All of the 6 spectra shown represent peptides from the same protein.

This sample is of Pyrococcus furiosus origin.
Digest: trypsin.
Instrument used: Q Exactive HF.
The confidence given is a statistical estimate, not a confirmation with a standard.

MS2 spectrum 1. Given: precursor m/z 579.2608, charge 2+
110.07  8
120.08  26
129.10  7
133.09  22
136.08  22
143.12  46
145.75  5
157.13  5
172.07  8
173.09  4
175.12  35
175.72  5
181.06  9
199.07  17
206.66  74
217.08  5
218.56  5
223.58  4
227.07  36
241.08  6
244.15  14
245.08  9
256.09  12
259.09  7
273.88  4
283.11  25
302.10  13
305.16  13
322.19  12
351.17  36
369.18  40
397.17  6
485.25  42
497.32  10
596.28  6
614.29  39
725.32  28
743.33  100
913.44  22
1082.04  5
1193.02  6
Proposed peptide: EDGIEEYFR (prob. 99%)
Annotation:
imm F 120.08
imm Y 136.08
y1 175.12
a2 217.08
b2-H2O 227.07
int. EE-H2O 241.08
b2 245.08
int. EE 259.09
b3 302.10
y2-NH3 305.16
y2 322.19
b4-H2O 397.17
y3 485.25
y4-H2O 596.28
y4 614.29
y5-H2O 725.32
y5 743.33
y7 913.44

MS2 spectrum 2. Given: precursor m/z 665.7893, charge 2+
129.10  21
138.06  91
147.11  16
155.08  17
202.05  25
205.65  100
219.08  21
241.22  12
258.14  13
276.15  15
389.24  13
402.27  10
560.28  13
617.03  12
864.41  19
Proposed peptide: AM(+15.99)M(+15.99)TSQEMLEK (prob. 90%); AM(+15.99)MTSQEM(+15.99)LEK (prob. 5%)
Annotation (first sequence):
y1-H2O 129.10
y1 147.11
b2-CH4SO 155.08
b2 219.08
y2-H2O 258.14
y2 276.15
y3 389.24
y7 864.41

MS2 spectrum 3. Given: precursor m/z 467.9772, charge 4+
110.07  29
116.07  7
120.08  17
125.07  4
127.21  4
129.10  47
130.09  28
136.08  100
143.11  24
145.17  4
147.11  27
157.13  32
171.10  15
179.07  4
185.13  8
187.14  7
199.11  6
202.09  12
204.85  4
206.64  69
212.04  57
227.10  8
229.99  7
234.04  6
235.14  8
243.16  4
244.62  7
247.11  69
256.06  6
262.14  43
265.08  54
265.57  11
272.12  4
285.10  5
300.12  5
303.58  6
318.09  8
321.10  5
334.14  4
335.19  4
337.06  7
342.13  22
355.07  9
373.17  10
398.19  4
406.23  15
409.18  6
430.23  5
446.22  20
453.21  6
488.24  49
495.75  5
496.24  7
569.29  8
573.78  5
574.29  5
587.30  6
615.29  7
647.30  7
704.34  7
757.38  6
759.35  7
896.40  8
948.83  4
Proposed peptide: EYVALM(+15.99)HLHGDVPEDK (prob. 99%)
Annotation:
imm H 110.07
y1-H2O 129.10
y1-NH3 130.09
imm Y 136.08
y1 147.11
y4++ 244.62
y2 262.14
int. GDV 272.12
int. PED 342.13
y3-H2O 373.17
int. LM(+15.99)H 398.19
int. HGDV 409.18
y4 488.24
y9-H2O++ 496.24
y5-H2O 569.29
y10++ 573.78
y5 587.30
y11++ 647.30
y7 759.35
y8 896.40

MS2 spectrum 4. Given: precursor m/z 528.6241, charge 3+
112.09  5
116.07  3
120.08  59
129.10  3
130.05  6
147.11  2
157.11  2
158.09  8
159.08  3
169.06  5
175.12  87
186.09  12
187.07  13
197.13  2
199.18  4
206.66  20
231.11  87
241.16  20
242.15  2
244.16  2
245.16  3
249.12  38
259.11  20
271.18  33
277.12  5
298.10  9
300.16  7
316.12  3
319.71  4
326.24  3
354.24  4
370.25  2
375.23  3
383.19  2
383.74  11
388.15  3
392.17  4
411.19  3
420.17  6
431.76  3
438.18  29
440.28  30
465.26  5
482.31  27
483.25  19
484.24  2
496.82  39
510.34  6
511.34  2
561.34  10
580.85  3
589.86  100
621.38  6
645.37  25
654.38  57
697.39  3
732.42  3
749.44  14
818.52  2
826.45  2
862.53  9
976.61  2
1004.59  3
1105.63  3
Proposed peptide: EFEGEIIQRPPLR (prob. 99%)
Annotation:
imm R-NH3 112.09
imm F 120.08
y1-H2O 157.11
y1-NH3 158.09
int. EG-CO 159.08
int. EG-H2O 169.06
y1 175.12
int. EG 187.07
a2 249.12
b2-H2O 259.11
y2-NH3 271.18
b2 277.12
int. EGE-H2O 298.10
int. GEI 300.16
int. EGE 316.12
y5++ 319.71
y6-NH3++ 375.23
y6++ 383.74
b3-H2O 388.15
y7-NH3++ 431.76
y7++ 440.28
y4 482.31
y8++ 496.82
int. IIQR 511.34
y9++ 561.34
y10-H2O++ 580.85
y10++ 589.86
y5-NH3 621.38
y11-H2O++ 645.37
y11++ 654.38
y6-NH3 749.44
y7-NH3 862.53

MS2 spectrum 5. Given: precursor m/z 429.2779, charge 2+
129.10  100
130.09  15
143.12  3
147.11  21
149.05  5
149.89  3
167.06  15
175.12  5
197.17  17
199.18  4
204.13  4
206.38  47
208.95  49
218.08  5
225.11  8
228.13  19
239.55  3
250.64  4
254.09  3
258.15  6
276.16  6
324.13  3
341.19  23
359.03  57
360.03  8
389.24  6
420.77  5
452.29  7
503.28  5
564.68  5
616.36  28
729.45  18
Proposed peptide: KILNLEK (prob. 99%)
Annotation:
y1-H2O 129.10
y1-NH3 130.09
y1 147.11
y2-H2O 258.15
y2 276.16
y3 389.24
p-NH3++ 420.77
b4-NH3 452.29
y4 503.28
y6 729.45

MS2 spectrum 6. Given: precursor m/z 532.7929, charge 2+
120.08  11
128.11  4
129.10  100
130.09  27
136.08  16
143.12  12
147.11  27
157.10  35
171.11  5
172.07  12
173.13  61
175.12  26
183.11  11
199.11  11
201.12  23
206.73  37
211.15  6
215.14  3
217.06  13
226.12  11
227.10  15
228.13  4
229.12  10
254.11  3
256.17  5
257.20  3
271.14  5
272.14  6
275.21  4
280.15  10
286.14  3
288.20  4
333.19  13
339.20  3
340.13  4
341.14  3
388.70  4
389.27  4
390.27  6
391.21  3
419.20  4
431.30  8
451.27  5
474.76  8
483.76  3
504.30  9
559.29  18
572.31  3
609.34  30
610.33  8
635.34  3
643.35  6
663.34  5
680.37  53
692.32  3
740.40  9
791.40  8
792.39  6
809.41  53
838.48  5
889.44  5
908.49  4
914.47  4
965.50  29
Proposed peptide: VGVEAGTYIR (prob. 99%)
Annotation:
a2 129.10
imm Y 136.08
b2 157.10
y1 175.12
int. VE-CO 201.12
int. VE 229.12
b3 256.17
int. GVE 286.14
y2 288.20
y3 451.27
y5 609.34
y6-NH3 663.34
y6 680.37
y7-H2O 791.40
y7-NH3 792.39
y7 809.41
y9 965.50

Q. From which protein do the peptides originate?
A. Probable tRNA pseudouridine synthase B (truB, Q7LWY0).

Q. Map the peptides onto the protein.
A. KILNLEK (68-74), EYVALMHLHGDVPEDK (109-124), EFEGEIIQRPPLR (131-143), VGVEAGTYIR (172-181), EDGIEEYFR (229-237), AMMTSQEMLEK (302-312).

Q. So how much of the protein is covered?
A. The protein has 340 residues and they cover 66 of them (19%).